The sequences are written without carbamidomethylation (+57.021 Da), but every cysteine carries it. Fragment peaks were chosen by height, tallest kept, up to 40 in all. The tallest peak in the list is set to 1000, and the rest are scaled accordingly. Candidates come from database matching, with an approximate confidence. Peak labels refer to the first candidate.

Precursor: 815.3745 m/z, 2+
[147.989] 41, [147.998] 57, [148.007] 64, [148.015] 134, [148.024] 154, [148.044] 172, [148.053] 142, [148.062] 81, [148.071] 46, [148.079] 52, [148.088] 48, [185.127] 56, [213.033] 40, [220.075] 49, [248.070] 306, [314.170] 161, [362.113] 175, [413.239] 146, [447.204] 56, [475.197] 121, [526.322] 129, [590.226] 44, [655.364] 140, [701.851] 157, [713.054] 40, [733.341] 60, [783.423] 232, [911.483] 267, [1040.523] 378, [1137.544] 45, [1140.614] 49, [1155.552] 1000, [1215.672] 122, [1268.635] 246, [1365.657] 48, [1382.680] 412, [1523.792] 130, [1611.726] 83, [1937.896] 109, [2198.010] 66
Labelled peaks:
1155.55  y9
1382.68  y11
1040.52  y8
248.07  b2
911.48  y7
1268.64  y10
783.42  y6
362.11  b3
314.17  y2
413.24  y3
655.36  y5
526.32  y4
475.20  b4
185.13  y1
447.20  a4
220.08  a2
1365.66  y11-NH3
1137.54  y9-H2O
590.23  b5
Peptide candidates: {"SCNLDEQQELVER(+10.01)": 0.99}
Error: +0.3 ppm | Bonds covered: 11 of 12 | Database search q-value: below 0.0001 | Source protein: Receptor-type tyrosine-protein phosphatase C (PTPRC, P08575) | Residues the ladder does not order: S1-C2

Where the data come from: Source species: Homo sapiens. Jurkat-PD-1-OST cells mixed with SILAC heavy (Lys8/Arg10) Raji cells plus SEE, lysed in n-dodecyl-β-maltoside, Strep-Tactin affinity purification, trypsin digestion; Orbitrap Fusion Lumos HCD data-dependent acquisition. Experimental condition: strain: Jurkat T cells with heavy-labelled Raji B cells; material: PD-1-OST affinity-purified complexes from cell lysate; extract: Strep-Tactin affinity purification. The enzyme used for digestion was trypsin. These spectra were measured on Orbitrap Fusion Lumos. Processing: isotope clusters collapsed and converted to charge 1; other peaks left as measured.